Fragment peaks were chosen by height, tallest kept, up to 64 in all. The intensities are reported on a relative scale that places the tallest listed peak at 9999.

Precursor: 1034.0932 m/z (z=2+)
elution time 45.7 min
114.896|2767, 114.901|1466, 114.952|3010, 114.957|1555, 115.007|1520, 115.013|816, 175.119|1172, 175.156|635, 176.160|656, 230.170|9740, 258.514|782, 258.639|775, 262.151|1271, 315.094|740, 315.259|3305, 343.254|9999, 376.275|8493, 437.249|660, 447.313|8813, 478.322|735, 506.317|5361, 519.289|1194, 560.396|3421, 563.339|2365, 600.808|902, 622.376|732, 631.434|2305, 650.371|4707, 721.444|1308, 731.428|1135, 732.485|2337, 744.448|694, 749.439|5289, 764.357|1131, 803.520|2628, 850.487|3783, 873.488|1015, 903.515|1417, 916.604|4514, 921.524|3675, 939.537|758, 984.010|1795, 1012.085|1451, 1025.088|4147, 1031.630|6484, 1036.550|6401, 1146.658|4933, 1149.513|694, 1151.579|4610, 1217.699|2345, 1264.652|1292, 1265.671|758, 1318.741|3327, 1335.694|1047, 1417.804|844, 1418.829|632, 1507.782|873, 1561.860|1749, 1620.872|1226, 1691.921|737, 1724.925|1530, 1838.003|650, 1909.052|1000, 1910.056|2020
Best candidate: (tmt)-LYGSVTAN(deam)DIATAIAK(tmt) (confidence 99%)
Precursor error: +2.6 ppm
Backbone bonds with an ion: 15 of 15
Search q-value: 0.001
Neutral mass: 2066.172 Da
Annotated peaks:
114.896|2767 unknown, 114.901|1466 unknown, 114.952|3010 unknown, 114.957|1555 unknown, 115.007|1520 unknown, 115.013|816 unknown, 175.119|1172 unknown, 175.156|635 unknown, 176.160|656 unknown, 230.170|9740 intact tag, 258.514|782 unknown, 258.639|775 unknown, 262.151|1271 unknown, 315.094|740 unknown, 315.259|3305 a1, 343.254|9999 b1, 376.275|8493 y1, 437.249|660 unknown, 447.313|8813 y2, 478.322|735 a2, 506.317|5361 b2, 519.289|1194 unknown, 560.396|3421 y3, 563.339|2365 b3, 600.808|902 unknown, 622.376|732 a4, 631.434|2305 y4, 650.371|4707 b4, 721.444|1308 a5, 731.428|1135 b5-H2O, 732.485|2337 y5, 744.448|694 unknown, 749.439|5289 b5, 764.357|1131 unknown, 803.520|2628 y6, 850.487|3783 b6, 873.488|1015 unknown, 903.515|1417 b7-H2O, 916.604|4514 y7, 921.524|3675 b7, 939.537|758 unknown, 984.010|1795 unknown, 1012.085|1451 unknown, 1025.088|4147 precursor-H2O++, 1031.630|6484 y8, 1036.550|6401 b8, 1146.658|4933 y9, 1149.513|694 unknown, 1151.579|4610 b9, 1217.699|2345 y10, 1264.652|1292 b10, 1265.671|758 unknown, 1318.741|3327 y11, 1335.694|1047 b11, 1417.804|844 y12, 1418.829|632 unknown, 1507.782|873 b13, 1561.860|1749 y14, 1620.872|1226 b14, 1691.921|737 unknown, 1724.925|1530 y15, 1838.003|650 unknown, 1909.052|1000 unknown, 1910.056|2020 unknown

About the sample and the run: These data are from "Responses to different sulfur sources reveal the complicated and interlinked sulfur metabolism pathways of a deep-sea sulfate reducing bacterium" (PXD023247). The material is from Oceanidesulfovibrio marinus. Sample conditions: run type: fraction series; strain: CS1; material: cells. The digestion used trypsin. Note that the data were acquired on Q Exactive Plus with HCD fragmentation.